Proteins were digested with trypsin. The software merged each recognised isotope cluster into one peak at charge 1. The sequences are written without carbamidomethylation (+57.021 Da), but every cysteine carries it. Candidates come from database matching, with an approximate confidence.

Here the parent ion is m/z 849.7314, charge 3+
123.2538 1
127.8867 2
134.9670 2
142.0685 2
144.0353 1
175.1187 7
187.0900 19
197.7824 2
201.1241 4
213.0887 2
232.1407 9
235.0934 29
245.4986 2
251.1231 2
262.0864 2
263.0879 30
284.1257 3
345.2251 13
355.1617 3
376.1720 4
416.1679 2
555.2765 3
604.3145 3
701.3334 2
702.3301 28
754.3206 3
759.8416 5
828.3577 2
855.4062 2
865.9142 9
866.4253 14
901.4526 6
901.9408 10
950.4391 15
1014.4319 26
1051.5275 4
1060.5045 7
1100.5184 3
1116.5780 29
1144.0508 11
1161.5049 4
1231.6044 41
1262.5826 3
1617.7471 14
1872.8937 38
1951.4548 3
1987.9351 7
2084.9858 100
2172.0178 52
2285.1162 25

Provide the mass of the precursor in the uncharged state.
Result 2546.172 Da; calc: (m/z − 1.00728) × 3.

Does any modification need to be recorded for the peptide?
Yes, the peptide has deamidation on N13.

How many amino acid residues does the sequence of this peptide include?
25 residues.

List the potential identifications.
1. MMLSPDAALVDGN(+0.98)DGRGELSGDAVR: 95%

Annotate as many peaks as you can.
  175.1187 y1
  345.2251 y3
  1116.5780 y11
  1231.6044 y12
  702.3301 y14^2
  759.8416 y15^2
  1617.7471 y16
  865.9142 y17^2
  1872.8937 y19
  1987.9351 y20
  2084.9858 y21
  2172.0178 y22
  2285.1162 y23
  263.0879 b2
  376.1720 b3
  235.0934 a2
  201.1241 int(LS)
  213.0887 int(PD)
  284.1257 int(PDA)
  355.1617 int(PDAA)

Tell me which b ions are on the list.
b2 and b3.

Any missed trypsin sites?
The missed-cleavage count is 1, with no cut after R16.